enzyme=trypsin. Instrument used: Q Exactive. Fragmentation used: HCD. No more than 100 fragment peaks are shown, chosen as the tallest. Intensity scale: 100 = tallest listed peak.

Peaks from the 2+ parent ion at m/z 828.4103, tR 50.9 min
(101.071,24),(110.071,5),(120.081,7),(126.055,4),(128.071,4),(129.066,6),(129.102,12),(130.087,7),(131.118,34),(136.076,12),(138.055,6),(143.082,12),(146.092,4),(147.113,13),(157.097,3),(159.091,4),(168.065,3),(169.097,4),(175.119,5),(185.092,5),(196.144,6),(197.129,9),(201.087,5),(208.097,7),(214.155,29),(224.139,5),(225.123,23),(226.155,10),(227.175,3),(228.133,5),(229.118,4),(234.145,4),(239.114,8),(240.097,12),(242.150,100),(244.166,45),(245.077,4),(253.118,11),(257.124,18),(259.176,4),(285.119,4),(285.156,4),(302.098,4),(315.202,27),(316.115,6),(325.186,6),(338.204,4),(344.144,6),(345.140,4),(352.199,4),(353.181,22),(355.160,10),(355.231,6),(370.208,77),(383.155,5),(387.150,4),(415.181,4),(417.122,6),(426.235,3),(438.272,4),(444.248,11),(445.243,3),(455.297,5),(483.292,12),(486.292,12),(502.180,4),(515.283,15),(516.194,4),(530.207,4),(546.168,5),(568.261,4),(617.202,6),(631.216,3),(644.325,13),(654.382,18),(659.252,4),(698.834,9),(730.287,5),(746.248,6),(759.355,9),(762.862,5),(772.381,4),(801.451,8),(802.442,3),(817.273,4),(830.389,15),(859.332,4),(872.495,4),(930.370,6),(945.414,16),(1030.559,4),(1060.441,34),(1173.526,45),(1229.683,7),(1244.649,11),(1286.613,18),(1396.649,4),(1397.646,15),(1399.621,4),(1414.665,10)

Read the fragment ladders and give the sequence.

Since the precursor at m/z 828.4103 has charge 2+, its neutral mass is 1654.806 Da.

Starting from water plus a proton (19.018), the y series reads from the C-terminus:
y1 147.113: +128.095 = K
y2 244.166: +97.053 = P
y3 315.202: +71.036 = A
y4 444.248: +129.046 = E
y5 515.283: +71.035 = A
y6 644.325: +129.042 = E
y7 759.355: +115.030 = D
y8 830.389: +71.034 = A
y9 945.414: +115.025 = D
y10 1060.441: +115.027 = D
y11 1173.526: +113.085 = L/I
y12 1286.613: +113.087 = L/I
y13 1414.665: +128.052 = Q
Spacing between the final y ion and MH+: 241.15 = a mass that would fit L/I + Q

Stepping through the b ions from the N-terminus, beginning from a proton (1.007):
b2 242.150: +241.143 = a mass that would fit L/I + Q
b3 370.208: +128.058 = Q
b4 483.292: +113.084 = L/I

Reading, N- to C-terminus: <gap 241.143>QLLDDADEAEAPK (unresolved stretches are given as masses). I and L are not distinguished.

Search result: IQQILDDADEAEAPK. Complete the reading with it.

IQ accounts for the 241.143 gap (calc. 241.143).
The peptide's calculated mass is 1654.805 Da.

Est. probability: 99%
Ions assigned: 101.071 = imm. Q, 129.102 = y1-H2O+, 130.087 = y1-NH3+, 147.113 = y1+, 169.097 = AP internal, 201.087 = EA internal, 214.155 = a2+, 224.139 = b2-H2O+, 225.123 = b2-NH3+, 226.155 = y2-H2O+, 227.175 = IL internal, 229.118 = LD internal, 242.150 = b2+, 244.166 = y2+, 245.077 = DE internal, 257.124 = QQ internal, 302.098 = DDA internal, 315.202 = y3+, 316.115 = ADE internal, 344.144 = LDD internal, 352.199 = b3-H2O+, 353.181 = b3-NH3+, 370.208 = b3+, 387.150 = ADEA internal, 415.181 = LDDA internal, 417.122 = DDAD internal, 426.235 = y4-H2O+, 444.248 = y4+, 455.297 = a4+, 483.292 = b4+, 515.283 = y5+, 644.325 = y6+, 698.834 = y13-H2O++, 759.355 = y7+, 762.862 = y14-H2O++, 830.389 = y8+, 945.414 = y9+, 1060.441 = y10+, 1173.526 = y11+, 1286.613 = y12+, 1396.649 = y13-H2O+, 1397.646 = y13-NH3+, 1414.665 = y13+